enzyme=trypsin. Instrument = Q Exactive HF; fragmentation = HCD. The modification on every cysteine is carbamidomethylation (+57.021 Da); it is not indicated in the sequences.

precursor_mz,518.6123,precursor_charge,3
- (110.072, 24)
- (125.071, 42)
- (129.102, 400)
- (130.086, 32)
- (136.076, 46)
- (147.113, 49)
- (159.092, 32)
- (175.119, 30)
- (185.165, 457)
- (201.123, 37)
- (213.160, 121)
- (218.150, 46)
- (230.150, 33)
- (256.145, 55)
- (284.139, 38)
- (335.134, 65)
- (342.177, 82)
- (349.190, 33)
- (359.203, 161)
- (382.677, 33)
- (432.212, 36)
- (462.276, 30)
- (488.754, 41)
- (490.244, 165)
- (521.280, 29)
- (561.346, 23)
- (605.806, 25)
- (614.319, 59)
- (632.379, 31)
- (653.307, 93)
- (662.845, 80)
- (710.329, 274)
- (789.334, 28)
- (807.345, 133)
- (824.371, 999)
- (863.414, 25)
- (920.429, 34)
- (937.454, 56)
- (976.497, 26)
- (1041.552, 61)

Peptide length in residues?
14 residues in total.

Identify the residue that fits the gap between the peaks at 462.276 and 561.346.
Gap of 99.070 observed, consistent with residue mass 99.068 for valine (V).

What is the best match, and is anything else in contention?
TKPWGTNHAVLMAK
Assignment confidence: 99%

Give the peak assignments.
ion	m/z
immonium H	110.072
y1-H2O	129.102
y1-NH3	130.086
y1	147.113
immonium W	159.092
y2-NH3	201.123
y2	218.150
b2	230.150
y3	349.190
y4	462.276
y10²⁺	521.280
y5	561.346
y11-NH3²⁺	605.806
y11²⁺	614.319
y6	632.379
y12²⁺	662.845
y10	1041.552
Further peaks fit a co-eluting peptide: VINGYMPSR, 2+, precursor 518.77. Ions: y1 175.119, b2 213.160, y3 359.203, y4 490.244, y5 653.307, y6 710.329, y7 824.371, y8 937.454